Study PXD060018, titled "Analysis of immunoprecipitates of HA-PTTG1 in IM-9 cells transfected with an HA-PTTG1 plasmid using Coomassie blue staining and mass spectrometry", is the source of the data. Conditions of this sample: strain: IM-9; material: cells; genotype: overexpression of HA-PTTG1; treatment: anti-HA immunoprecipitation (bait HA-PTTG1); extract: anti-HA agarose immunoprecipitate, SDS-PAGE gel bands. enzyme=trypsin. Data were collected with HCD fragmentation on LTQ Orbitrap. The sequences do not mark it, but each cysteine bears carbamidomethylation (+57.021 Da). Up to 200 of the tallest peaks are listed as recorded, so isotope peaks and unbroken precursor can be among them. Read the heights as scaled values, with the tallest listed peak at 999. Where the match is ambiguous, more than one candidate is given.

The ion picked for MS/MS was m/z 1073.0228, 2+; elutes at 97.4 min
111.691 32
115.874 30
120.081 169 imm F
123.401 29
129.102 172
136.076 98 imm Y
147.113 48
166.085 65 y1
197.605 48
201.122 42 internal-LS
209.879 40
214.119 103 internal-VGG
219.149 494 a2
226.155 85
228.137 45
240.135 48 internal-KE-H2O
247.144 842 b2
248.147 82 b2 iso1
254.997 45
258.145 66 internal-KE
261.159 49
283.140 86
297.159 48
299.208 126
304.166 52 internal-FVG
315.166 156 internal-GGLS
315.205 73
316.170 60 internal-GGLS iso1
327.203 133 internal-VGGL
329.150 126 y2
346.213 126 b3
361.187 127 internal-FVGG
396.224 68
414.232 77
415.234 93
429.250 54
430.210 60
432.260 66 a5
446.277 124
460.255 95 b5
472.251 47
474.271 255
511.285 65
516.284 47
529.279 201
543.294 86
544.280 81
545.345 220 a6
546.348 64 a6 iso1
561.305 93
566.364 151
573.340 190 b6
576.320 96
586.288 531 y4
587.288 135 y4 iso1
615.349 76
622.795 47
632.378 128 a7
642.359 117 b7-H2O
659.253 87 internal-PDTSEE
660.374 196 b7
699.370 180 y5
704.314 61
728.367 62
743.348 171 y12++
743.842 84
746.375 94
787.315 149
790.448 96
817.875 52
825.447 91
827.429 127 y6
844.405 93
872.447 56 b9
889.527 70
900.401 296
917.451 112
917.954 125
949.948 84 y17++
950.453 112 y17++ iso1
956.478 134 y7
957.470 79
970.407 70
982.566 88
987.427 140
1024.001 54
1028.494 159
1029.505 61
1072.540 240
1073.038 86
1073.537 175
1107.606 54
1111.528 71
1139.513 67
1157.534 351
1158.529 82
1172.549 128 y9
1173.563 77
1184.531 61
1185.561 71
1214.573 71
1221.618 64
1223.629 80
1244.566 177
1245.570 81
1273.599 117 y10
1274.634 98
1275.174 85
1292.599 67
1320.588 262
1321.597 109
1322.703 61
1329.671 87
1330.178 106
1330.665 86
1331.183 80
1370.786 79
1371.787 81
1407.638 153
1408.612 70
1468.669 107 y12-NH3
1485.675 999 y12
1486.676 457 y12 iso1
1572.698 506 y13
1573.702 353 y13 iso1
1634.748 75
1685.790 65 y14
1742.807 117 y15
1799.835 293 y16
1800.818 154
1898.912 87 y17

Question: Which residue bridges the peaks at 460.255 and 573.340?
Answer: The peaks are 113.085 apart, matching leucine or isoleucine (L/I) with residue mass 113.084.

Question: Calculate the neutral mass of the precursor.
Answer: 2144.031 Da, i.e. (m/z − 1.00728) × 2.

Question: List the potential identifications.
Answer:
1. VFVGGLSPDTSEEQIKEYF | 99%

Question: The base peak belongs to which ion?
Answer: The signal at m/z 1485.675 is annotated y12: the last 12 residues (PDTSEEQIKEYF), charge 1+.

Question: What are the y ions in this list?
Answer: y1, y2, y4, y5, y6, y7, y9, y10, y12, y13, y14, y15, y16 and y17.